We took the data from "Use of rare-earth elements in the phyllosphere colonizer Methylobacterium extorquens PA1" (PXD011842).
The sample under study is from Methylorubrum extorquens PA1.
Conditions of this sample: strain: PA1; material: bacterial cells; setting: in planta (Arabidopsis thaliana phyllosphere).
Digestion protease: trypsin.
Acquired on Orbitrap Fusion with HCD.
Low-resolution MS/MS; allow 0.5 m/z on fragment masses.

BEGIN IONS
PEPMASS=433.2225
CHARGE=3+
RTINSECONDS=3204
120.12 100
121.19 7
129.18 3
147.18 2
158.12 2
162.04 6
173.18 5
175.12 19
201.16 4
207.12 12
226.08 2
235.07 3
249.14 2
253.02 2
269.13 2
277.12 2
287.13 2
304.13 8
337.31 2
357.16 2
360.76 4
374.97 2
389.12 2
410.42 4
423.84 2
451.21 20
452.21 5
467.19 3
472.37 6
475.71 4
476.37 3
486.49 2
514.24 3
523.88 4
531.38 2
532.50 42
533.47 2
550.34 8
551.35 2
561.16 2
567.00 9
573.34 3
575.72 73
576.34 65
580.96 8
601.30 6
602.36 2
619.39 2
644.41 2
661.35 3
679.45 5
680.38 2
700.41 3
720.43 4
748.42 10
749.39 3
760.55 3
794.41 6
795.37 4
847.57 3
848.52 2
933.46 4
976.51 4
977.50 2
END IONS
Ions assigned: y1 = 175.12, y2 = 304.13, y3 = 451.21, y4 = 550.34, y5 = 679.45, y6 = 794.41, y8^2+ = 532.50, y9^2+ = 575.72, b2 = 235.07, b5 = 619.39, b6 = 748.42, b7 = 847.57, y1-NH3 = 158.12, y2-NH3 = 287.13, y5-H2O = 661.35, y9-H2O^2+ = 567.00, b5-H2O = 601.30, b8-H2O = 976.51, a2 = 207.12, imm. F = 120.12, y3 isotope = 452.21, y4 isotope = 551.35, y5 isotope = 680.38, b6 isotope = 749.39, y6 isotope = 795.37, b7 isotope = 848.52
Call: FSLRDEVFER (0.99)
Precursor error: -0.4 ppm | Matched intensity: 66% | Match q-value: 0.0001